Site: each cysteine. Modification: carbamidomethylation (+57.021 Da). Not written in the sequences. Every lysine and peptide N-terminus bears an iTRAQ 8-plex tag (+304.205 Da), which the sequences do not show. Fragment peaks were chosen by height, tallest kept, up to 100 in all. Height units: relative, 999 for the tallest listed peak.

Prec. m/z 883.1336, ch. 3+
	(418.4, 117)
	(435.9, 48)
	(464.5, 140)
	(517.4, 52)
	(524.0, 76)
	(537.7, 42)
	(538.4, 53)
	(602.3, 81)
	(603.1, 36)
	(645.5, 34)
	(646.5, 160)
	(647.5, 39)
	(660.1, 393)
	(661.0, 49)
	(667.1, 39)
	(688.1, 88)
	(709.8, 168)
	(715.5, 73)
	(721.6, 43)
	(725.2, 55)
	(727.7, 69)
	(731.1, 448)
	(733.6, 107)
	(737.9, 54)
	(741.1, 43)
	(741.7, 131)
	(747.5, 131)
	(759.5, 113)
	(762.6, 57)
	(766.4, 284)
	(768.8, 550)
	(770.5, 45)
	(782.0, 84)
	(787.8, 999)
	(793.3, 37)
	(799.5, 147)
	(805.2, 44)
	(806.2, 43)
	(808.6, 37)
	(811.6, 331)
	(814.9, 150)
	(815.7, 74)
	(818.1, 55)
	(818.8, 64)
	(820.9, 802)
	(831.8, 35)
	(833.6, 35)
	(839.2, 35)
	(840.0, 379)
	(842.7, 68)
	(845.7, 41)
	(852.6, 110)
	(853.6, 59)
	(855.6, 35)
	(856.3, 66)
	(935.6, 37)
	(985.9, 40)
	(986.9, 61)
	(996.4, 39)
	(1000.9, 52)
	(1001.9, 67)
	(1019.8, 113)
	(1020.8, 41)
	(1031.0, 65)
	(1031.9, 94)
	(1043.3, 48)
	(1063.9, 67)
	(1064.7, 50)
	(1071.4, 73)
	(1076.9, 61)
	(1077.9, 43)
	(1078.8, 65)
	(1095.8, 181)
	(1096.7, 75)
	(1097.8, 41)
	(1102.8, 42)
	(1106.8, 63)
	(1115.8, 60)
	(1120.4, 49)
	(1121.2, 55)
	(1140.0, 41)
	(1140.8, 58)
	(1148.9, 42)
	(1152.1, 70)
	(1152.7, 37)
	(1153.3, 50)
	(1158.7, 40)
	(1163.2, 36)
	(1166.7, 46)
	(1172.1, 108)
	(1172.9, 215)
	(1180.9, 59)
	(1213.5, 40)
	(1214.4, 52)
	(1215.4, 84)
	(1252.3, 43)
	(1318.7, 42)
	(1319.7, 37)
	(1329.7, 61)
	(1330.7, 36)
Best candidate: LVESHGFEDYM(+15.99)KELGVGL (0.99)
Molecular formula: C105[13C]14H187N27[15N]2O36S | Mass error: -1.3 ppm | Share of listed intensity explained: 49% | Bonds covered: 13 of 17 | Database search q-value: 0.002 | Measured neutral mass: 2646.379 Da | Peptide ends: one end was not made by the enzyme | Residues the ladder does not order: H5-G6, F7-E8, G15-V16, G17-L18
Marked peaks:
y(11)++ or b(15)+++	787.8
b(16)+++	820.9
b(14)+++	768.8
b(13)+++	731.1
b(9)++	660.1
b(13)++	1095.8
b(3)+	646.5
b(11)++	814.9
b(6)++	464.5
b(10)++	741.7
b(1)+	418.4
y(7)+	1019.8
b(5)-H2O+ or y(12)-NH3++	852.6
b(15)-H2O++ or b(15)-NH3++	1172.1
b(4)+	733.6
b(12)+++	688.1
b(8)++	602.3
y(9)+	1329.7
b(2)+	517.4
y(8)+	1166.7
b(9)+	1318.7
y(7)+ iso1	1020.8
b(3)+ iso1	647.5
b(9)+ iso1	1319.7
y(9)+ iso1	1330.7

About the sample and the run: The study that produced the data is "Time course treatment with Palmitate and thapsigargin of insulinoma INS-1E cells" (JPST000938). organism=Rattus rattus. Digested with trypsin. Tandem mass spectra were obtained on LTQ Orbitrap Velos by means of CID fragmentation. Fragment tolerance: 0.5 m/z.